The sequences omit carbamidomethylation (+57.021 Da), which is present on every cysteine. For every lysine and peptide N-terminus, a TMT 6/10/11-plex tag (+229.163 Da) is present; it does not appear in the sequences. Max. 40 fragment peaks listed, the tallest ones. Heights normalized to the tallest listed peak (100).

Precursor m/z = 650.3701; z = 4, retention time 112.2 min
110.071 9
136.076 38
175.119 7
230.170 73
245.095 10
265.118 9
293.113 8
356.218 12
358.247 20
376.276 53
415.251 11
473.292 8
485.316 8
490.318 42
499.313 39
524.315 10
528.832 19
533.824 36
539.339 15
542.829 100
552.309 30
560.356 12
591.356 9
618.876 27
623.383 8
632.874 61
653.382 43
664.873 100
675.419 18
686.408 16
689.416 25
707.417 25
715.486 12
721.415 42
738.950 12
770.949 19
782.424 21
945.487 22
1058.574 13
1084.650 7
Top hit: QKPGQSPM(+15.99)LVIYEYNK
Confidence: secure, 99%
Close rivals: nothing close
Formula: C110[13C]12H195N24[15N]3O32S; Monoisotopic mass: 2597.4496 Da; Intensity explained: 69%; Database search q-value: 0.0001
Fragment assignments: 136.076 (immonium Y), 230.170 (tag ion), 245.095 (int(PM(+15.99))), 265.118 (int(YE-CO)), 293.113 (int(YE)), 358.247 (b2^2+), 376.276 (y1), 473.292 (y2-NH3), 490.318 (y2), 499.313 (b5^2+), 533.824 (b6-H2O^2+), 542.829 (b6^2+), 591.356 (b7^2+), 653.382 (y3), 664.873 (b8^2+), 715.486 (b2), 721.415 (b9^2+), 770.949 (b10^2+), 782.424 (y4), 945.487 (y5), 1058.574 (y6), 1084.650 (b6)

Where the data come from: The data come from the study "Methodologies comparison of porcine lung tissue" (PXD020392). Biological source: Sus scrofa domesticus. Conditions of this sample: material: lung tissue; tmt mix: control and hydrogen sulfide inhalation lung samples; fraction: fraction 4. The protease used was trypsin. The instrument was Orbitrap Fusion Lumos, and the fragmentation method was HCD.